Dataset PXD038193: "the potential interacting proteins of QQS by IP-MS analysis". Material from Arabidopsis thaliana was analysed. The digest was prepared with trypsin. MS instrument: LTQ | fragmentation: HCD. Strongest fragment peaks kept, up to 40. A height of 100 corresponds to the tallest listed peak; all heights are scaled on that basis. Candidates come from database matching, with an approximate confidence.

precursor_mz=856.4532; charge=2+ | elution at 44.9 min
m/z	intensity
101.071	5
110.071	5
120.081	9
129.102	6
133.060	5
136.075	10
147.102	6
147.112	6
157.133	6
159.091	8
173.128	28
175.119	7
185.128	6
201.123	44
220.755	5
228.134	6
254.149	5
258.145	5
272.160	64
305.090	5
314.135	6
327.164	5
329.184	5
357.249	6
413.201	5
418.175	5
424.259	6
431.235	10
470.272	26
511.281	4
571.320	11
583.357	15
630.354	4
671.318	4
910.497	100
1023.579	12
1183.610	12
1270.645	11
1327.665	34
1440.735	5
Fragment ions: 175.119 is y1 | 470.272 is y4 | 583.357 is y5 | 910.497 is y8 | 1023.579 is y9 | 1183.610 is y10 | 1270.645 is y11 | 1327.665 is y12 | 201.123 is b2 | 272.160 is b3 | 1440.735 is b14 | 254.149 is b3-H2O | 424.259 is b5-H2O | 511.281 is b6-H2O | 671.318 is b7-H2O | 173.128 is a2 | 157.133 is int(AL-CO) | 185.128 is int(AL) | 258.145 is int(LGS) | 305.090 is int(GSC[+57.0215]) | 329.184 is int(ALGS) | 418.175 is int(LGSC[+57.0215])
Sequence: TVALGSC[+57.0215]IPTELPTPR - near certain, 99%
Elemental formula: C74H126N20O24S | Calculated monoisotopic mass: 1710.8975 Da | Precursor error: -3.3 ppm | Share of listed intensity explained: 78% | Cleavages seen: 11 of 15 | Termini: one end was not made by the enzyme | Residues the ladder does not order: T1-V2, P9-E11, P13-T14